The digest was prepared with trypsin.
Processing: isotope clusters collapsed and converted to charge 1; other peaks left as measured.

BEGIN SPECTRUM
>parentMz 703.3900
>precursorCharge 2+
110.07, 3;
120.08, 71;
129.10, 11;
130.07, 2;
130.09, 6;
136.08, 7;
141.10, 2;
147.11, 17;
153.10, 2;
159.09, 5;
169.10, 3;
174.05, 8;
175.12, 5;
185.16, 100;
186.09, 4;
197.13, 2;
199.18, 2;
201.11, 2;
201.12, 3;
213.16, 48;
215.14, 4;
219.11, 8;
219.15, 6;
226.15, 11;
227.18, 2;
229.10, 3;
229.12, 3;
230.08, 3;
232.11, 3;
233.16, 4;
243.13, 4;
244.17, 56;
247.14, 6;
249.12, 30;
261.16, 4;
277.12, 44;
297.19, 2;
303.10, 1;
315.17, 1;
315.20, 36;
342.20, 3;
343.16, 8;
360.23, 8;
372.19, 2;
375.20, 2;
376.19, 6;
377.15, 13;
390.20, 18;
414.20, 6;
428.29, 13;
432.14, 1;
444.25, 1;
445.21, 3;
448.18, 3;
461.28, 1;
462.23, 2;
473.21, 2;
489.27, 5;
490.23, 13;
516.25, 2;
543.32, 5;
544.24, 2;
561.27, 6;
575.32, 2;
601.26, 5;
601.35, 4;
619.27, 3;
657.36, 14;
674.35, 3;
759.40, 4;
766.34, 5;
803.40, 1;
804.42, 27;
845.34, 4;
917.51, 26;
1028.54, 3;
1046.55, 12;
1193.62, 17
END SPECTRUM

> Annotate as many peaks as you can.
y1 147.11, y2 244.17, y3 315.20, y4 428.29, y5 543.32, y6 657.36, y7 804.42, y8 917.51, y9 1046.55, y10 1193.62, b2 213.16, b3 360.23, b4 489.27, y1-H2O 129.10, y1-NH3 130.09, y2-H2O 226.15, y3-H2O 297.19, y9-H2O 1028.54, a2 185.16, internal AP-CO 141.10, internal AP 169.10, internal DI-CO 201.12, internal EL-CO 215.14, internal VF-CO 219.15, internal DI 229.12, internal ND 230.08, internal LF-CO 233.16, internal EL 243.13, internal VF 247.14, internal FE-CO 249.12, internal LF 261.16, internal FE 277.12, internal NDI 343.16, internal FEL-H2O 372.19, internal LFN 375.20, internal VFE 376.19, internal FND 377.15, internal FEL 390.20, internal NDIA 414.20, internal LFND 490.23, imm. F 120.08

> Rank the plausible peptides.
LVFELFNDIAPK 0.99

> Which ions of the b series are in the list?
b2, b3 and b4.

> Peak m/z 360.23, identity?
Assignment for m/z 360.23: b3, i.e. the first 3 residues (LVF), charge 1+.